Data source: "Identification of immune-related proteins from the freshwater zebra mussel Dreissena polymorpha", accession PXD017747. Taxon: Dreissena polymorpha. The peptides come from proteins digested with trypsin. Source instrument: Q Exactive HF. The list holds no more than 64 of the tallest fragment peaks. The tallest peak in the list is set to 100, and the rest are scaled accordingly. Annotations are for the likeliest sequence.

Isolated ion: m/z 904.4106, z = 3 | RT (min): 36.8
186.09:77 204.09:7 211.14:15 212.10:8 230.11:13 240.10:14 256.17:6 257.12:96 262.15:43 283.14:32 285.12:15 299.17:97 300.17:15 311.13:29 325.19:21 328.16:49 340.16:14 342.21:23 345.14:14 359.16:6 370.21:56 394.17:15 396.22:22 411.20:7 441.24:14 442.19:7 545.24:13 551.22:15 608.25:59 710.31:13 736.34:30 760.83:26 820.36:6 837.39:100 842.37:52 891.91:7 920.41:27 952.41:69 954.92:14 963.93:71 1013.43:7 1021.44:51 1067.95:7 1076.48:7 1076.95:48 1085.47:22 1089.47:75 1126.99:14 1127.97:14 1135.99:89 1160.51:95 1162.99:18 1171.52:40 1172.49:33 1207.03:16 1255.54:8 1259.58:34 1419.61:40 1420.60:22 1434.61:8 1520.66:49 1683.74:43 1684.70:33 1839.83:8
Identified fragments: {"262.15": "y2 +SR", "551.22": "y4 +C(+57.02)E", "608.25": "y5 +G", "736.34": "y6 +K", "837.39": "y7 +T", "952.41": "y8 +D", "1089.47": "y9 +H", "545.24": "y9++", "1160.51": "y10 +A", "1259.58": "y11 +V", "1419.61": "y12 +C(+57.02)", "710.31": "y12++", "1520.66": "y13 +T", "760.83": "y13++", "1683.74": "y14 +Y", "842.37": "y14++", "891.91": "y15++ +V", "1839.83": "y16 +G", "920.41": "y16++", "963.93": "y17++ +S", "1021.44": "y18++ +D", "1085.47": "y19++ +Q", "1135.99": "y20++ +T", "1171.52": "y21++ +A", "1207.03": "y22++ +A", "299.17": "b3 +IAN", "370.21": "b4 +A", "441.24": "b5 +A", "820.36": "y7-NH3", "954.92": "y17-H2O++", "1076.95": "y19-NH3++", "1126.99": "y20-H2O++", "1162.99": "y21-NH3++", "1255.54": "y23-NH3++", "342.21": "a4", "186.09": "AN internal", "212.10": "TQ-H2O internal", "230.11": "TQ internal", "257.12": "ANA internal", "328.16": "ANAA internal", "345.14": "TQD internal", "359.16": "DSGV internal"}
Match: IANAATQDSGVYTC(+57.02)VAHDTKGC(+57.02)ESR
Assignment confidence: confident, 99%
Molecular formula: C109H175N35O42S2
Theoretical neutral mass: 2710.2075 Da
Mass error: +0.9 ppm
Intensity explained: 82%
Bonds covered: 20 of 24
Species: Dreissena polymorpha
Measured neutral mass: 2710.210 Da
Order not fixed by the main ion series: I1-N3, C22-E23, S24-R25